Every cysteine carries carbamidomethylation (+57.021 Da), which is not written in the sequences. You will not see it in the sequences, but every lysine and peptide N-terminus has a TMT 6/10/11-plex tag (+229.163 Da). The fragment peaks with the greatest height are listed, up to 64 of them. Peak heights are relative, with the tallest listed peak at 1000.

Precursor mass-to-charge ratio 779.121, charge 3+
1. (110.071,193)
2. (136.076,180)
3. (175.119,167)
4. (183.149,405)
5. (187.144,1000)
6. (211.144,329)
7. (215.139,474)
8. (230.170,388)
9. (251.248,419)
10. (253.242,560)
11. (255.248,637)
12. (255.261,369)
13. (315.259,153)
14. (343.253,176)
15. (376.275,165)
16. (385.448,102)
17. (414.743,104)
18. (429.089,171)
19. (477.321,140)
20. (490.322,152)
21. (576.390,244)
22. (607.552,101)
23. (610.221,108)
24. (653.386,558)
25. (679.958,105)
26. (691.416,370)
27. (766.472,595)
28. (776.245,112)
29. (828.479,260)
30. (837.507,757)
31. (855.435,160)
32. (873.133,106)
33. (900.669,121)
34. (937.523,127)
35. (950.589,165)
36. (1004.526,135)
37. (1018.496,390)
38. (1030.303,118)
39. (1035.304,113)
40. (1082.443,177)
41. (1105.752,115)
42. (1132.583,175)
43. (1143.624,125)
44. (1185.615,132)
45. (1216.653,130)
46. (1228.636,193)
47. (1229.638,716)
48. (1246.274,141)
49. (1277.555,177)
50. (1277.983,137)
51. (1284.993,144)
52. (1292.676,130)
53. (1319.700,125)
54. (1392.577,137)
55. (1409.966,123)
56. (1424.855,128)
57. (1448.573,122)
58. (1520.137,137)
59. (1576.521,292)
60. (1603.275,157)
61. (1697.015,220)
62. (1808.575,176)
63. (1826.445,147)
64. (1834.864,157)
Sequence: LFYLALPPTVYHDVTK [0.99]
PTMs: only the fixed ones
Chemical formula: C108[13C]8H177N21[15N]2O27
Matched intensity: 30%
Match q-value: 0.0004
Protein: Glucose-6-phosphate 1-dehydrogenase (A0A3Q2D628)
Measured neutral mass: 2334.341 Da
Fragment ions: 376.28 -> y1, 477.32 -> y2, 576.39 -> y3, 691.42 -> y4, 828.48 -> y5, 414.74 -> y5++, 343.25 -> b1, 490.32 -> b2, 653.39 -> b3, 766.47 -> b4, 837.51 -> b5, 950.59 -> b6, 315.26 -> a1, 110.07 -> immonium H, 136.08 -> immonium Y, 230.17 -> tag ion

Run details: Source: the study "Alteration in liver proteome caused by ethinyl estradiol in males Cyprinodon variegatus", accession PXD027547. The material is from Cyprinodon variegatus. The sample: run type: fraction series; material: liver; sex: male; TMT mix: 5 ethinyl estradiol 100 ng/L pools and 5 solvent control (DMSO) pools; time: 7 days exposure. The proteins had been digested by trypsin. Instrument for these spectra: LTQ Orbitrap Elite.